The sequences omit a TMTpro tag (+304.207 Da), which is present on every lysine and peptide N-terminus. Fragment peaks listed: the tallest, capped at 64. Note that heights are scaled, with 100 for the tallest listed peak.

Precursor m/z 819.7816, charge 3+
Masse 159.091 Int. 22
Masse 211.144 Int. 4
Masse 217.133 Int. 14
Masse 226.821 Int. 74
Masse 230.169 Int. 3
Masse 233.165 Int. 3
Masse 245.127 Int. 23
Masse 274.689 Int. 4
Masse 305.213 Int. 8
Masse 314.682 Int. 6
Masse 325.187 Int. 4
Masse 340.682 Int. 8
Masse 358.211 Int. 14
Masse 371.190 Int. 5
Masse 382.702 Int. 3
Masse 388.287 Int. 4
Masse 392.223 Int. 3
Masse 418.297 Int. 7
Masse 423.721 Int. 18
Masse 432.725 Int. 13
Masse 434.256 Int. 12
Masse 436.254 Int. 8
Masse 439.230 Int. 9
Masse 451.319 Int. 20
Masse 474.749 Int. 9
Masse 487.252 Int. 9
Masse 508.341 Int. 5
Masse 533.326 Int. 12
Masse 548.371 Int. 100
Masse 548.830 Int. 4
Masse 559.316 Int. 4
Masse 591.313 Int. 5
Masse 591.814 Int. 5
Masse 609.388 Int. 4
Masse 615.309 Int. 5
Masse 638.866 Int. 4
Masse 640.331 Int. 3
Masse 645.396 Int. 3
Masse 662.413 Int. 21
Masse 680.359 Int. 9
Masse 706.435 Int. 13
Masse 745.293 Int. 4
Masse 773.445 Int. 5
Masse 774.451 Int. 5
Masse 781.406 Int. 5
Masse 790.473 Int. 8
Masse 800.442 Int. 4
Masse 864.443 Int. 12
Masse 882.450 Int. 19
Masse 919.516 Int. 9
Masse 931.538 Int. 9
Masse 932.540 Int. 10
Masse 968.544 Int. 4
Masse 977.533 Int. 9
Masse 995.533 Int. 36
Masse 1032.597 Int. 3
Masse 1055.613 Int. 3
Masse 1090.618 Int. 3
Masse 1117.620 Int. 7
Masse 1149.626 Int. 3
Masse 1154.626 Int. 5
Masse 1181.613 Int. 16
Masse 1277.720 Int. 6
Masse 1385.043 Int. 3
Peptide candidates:
- EVM[Oxidation]TTLWPFLEQNPK 99%
PTMs: oxidation on M3
Formula: C101[13C]14H179N21[15N]4O31S
Calculated monoisotopic mass: 2456.3271 Da
Precursor error: -1.7 ppm
Cleavages seen: 13 of 14
Measured neutral mass: 2456.323 Da
Labelled peaks: y2+ = 548.371, b6+ = 995.533, int. PF = 245.127, imm(W) = 159.091, y3+ = 662.413, y1+ = 451.319, b5+ = 882.450, b7+ = 1181.613, int. PF-CO = 217.133, int. PFL = 358.211, b2+ = 533.326, b1+ = 434.256, b5-H2O+ = 864.443, b6-CH4SO+ isotope = 932.540, b6-CH4SO+ = 931.538, b3+ = 680.359, int. PFLE = 487.252, b6-H2O+ = 977.533, y5+ = 919.516, intact tag = 305.213, y4+ = 790.473, b7-CH4SO+ = 1117.620, y4-NH3+ isotope = 774.451, y4-NH3+ = 773.445, b4+ = 781.406, int. PFLEQ = 615.309, int. LEQ = 371.190, y2++ = 274.689, y8++ = 638.866, y6+ = 1032.597

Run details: Peptides were generated by digestion with trypsin. The measurements were made on Orbitrap Fusion Lumos.